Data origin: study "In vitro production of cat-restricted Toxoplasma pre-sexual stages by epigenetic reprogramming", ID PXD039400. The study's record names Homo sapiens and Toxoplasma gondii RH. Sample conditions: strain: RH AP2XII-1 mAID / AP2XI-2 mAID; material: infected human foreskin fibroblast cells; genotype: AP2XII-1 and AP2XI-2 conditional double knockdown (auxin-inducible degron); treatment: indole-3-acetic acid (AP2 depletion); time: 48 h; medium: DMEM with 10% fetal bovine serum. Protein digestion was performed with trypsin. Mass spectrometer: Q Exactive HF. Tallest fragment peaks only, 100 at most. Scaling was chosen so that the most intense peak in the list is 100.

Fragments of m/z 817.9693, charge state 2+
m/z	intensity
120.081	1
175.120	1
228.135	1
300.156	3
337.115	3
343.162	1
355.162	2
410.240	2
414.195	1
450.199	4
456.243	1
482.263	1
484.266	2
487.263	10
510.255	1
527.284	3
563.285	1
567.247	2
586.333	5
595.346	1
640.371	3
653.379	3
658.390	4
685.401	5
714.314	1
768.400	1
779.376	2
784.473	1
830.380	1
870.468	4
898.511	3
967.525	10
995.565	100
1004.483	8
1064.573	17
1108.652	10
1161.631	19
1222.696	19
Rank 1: ALDINLPNVVVPSAGR - 99%
Molecular formula: C72H123N21O22; Calculated mass: 1633.9152 Da; Precursor error: +5.4 ppm; Matched intensity: 66%; Bonds covered: 10 of 15; Source protein: 40S ribosomal protein S17, putative (BN1205_040350, A0A0F7UNF9); Observed mass: 1633.924 Da; Residues whose order the peaks leave open: A1-D3, P12-G15
Matched peaks:
y1	175.120
internal-IN	228.135
b3	300.156
internal-DIN	343.162
internal-PNVV	410.240
internal-LDIN	456.243
y5	487.263
b5-NH3	510.255
b5	527.284
y6	586.333
b6	640.371
y7	685.401
y8	784.473
y9	898.511
y10	995.565
y11	1108.652
y12	1222.696